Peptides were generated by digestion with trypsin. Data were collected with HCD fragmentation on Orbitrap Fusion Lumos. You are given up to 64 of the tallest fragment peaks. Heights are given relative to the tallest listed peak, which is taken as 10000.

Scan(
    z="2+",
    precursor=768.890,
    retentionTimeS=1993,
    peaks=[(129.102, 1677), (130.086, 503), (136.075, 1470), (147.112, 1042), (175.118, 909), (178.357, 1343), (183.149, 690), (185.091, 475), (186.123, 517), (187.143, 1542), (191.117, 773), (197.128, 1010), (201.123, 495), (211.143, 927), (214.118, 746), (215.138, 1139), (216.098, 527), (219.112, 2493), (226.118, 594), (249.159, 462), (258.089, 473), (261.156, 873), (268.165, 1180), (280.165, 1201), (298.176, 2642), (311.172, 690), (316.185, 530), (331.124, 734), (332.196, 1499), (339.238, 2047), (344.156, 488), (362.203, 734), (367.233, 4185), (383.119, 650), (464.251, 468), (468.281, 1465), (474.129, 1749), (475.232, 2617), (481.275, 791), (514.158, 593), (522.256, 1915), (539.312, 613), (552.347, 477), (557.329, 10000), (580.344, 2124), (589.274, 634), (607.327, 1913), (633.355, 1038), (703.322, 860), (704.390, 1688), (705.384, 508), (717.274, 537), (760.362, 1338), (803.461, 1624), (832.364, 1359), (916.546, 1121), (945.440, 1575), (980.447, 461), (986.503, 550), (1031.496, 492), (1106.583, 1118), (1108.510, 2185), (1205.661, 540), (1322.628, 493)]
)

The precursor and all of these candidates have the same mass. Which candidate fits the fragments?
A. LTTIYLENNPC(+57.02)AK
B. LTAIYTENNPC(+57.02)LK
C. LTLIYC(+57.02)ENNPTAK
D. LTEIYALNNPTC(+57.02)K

Choice A, LTTIYLENNPC(+57.02)AK. Totals of matched b and y ions: 10 for A, 3 for B, 3 for C and 3 for D.

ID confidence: confident, 99%
Peaks accounted for: y1 at 147.11, y4 at 475.23, y5 at 589.27, y6 at 703.32, y7 at 832.36, y8 at 945.44, y9 at 1108.51, y11 at 1322.63, b2 at 215.14, b3 at 316.19, y1-H2O at 129.10, y1-NH3 at 130.09, y2-NH3 at 201.12, b2-H2O at 197.13, b3-H2O at 298.18, a2 at 187.14, imm Y at 136.08
Probably mixed in: QSDC(+57.02)MIVAGTLTNK, charge 2, m/z 769.37; its peaks: b2 at 216.10, y2 at 261.16, b3 at 331.12, y3 at 362.20, y6 at 633.36, y7 at 704.39, y8 at 803.46, y9 at 916.55